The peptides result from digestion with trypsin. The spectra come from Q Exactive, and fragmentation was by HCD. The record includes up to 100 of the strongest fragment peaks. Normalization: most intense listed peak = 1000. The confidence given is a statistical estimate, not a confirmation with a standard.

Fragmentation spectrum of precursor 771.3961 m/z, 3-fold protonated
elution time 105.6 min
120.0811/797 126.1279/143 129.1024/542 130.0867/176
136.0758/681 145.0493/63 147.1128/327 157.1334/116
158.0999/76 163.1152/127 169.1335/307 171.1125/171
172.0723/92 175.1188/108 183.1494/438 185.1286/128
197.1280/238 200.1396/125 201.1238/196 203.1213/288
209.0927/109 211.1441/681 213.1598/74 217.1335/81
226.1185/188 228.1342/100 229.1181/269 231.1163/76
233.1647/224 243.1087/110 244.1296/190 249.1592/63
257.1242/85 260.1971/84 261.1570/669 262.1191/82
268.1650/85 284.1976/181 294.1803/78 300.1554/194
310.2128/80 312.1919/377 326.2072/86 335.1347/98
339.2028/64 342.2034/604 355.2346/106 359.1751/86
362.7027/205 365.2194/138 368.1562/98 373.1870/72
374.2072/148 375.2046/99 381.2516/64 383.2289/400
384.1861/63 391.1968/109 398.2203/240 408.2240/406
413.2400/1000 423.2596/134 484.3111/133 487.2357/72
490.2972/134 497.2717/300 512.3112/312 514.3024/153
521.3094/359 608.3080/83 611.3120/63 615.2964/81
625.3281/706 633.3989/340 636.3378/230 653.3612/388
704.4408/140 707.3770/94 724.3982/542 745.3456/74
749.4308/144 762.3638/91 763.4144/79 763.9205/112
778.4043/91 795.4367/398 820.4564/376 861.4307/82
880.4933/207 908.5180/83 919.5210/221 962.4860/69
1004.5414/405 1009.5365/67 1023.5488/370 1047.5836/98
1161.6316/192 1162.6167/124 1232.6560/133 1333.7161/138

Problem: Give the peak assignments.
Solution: [(147.11, "y1"), (260.20, "y2"), (423.26, "y3"), (633.40, "y5"), (704.44, "y6"), (1004.54, "y9"), (231.12, "b2"), (359.18, "b3"), (487.24, "b4"), (615.30, "b6"), (762.36, "b7"), (861.43, "b8"), (129.10, "y1-H2O"), (130.09, "y1-NH3"), (636.34, "y12-NH3 2+"), (203.12, "a2"), (120.08, "imm F"), (136.08, "imm Y")]

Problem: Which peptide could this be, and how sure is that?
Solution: MVQQGAFVYGNIGNEAPLYIK
P(correct): 99%